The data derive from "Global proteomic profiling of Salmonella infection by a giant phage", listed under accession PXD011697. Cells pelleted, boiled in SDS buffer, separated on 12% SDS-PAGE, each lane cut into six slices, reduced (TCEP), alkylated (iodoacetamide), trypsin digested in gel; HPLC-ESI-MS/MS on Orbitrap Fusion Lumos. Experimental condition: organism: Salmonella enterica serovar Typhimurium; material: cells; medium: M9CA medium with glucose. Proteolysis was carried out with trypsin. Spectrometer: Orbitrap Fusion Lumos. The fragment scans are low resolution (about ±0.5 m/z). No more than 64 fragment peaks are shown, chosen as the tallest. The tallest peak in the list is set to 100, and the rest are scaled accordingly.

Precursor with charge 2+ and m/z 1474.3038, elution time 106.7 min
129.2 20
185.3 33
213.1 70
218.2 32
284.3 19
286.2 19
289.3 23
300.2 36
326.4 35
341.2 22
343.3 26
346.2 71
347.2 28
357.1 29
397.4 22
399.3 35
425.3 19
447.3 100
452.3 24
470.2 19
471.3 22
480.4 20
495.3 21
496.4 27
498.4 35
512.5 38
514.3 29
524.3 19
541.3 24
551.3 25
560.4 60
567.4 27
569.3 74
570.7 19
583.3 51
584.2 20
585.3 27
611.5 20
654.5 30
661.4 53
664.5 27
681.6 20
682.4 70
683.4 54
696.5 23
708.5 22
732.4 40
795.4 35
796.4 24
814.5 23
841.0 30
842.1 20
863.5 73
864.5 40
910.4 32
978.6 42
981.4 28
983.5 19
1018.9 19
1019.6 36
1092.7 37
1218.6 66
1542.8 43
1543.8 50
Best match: LVLADGLIDASAQHPELIIDMATLTGAAK
Confidence: low
Next best: LVLADGLIDASAQHPQLIIDMATLTGAAK with an M+1 precursor (very low)
Annotation (first sequence):
  129.2 y1-H2O
  185.3 a2
  213.1 b2
  218.2 y2
  289.3 y3
  326.4 b3
  346.2 y4
  397.4 b4
  447.3 y5
  495.3 b5-NH3
  512.5 b5
  541.3 a6
  551.3 b6-H2O
  560.4 y6
  569.3 b6
  654.5 a7
  661.4 y7
  664.5 b7-H2O
  682.4 b7
  732.4 y8
  795.4 b8
  841.0 y16++
  863.5 y9
  864.5 y9 M+1
  910.4 b9
  978.6 y10
  981.4 b10
  1019.6 y20++
  1218.6 y24++
  1543.8 y15